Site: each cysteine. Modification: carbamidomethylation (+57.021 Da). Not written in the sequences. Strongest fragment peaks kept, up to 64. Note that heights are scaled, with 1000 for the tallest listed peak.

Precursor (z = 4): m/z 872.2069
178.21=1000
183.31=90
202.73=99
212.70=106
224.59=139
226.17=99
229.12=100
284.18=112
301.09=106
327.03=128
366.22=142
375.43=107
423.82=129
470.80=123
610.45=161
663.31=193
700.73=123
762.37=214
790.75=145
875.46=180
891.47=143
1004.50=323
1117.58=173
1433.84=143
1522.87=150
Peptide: QVGVPYILVALNKSDAVDDEELIELVEMEVR
Chance of being right: 0.60
Other contenders: none of these, probability 0.40
Measured neutral mass: 3484.798 Da
Peak labels:
y8	1004.50
y6	762.37
y5	663.31
y7	875.46
y9	1117.58

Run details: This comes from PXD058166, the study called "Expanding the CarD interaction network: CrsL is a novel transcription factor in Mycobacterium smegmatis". The sample originates from Mycolicibacterium smegmatis. Sample details: material: cells; genotype: ApeB-FLAG; treatment: anhydrotetracycline induction; dose: 10 ng/mL anhydrotetracycline; time: stationary phase (24 h); medium: Middlebrook 7H9 with 0.2% glycerol and 0.05% Tween 80; extract: anti-FLAG immunoprecipitation eluate. Digestion was done with trypsin. Spectra were acquired by HCD fragmentation; the instrument was Orbitrap Fusion Lumos.